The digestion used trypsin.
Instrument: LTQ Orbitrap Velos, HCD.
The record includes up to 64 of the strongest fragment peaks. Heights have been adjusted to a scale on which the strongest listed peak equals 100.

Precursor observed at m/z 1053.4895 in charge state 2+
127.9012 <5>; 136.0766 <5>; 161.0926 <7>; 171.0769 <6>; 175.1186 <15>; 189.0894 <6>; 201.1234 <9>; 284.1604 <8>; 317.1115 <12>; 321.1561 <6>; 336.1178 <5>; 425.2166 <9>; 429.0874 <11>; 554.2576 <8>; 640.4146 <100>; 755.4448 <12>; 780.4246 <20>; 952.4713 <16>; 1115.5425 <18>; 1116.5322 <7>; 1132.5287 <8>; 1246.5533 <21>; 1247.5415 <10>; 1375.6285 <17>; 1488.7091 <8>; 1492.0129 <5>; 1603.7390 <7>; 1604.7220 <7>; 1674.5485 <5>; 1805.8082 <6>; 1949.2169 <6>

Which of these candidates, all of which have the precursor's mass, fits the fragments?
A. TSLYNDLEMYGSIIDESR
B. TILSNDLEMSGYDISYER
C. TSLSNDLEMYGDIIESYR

Candidate C.

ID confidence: firm
Peaks accounted for: 780.42 -> y6 | 1115.54 -> y9 | 1375.63 -> y11 | 952.47 -> y8 | 175.12 -> y1 | 317.11 -> int(SND) | 201.12 -> int(SL) | 425.22 -> y3 | 284.16 -> b3-H2O | 1488.71 -> y12 | 554.26 -> y4 | 1603.74 -> y13 | 161.09 -> a2 | 321.16 -> y2-NH3 | 189.09 -> b2 | 171.08 -> b2-H2O | 136.08 -> immonium Y | 336.12 -> int(YGD)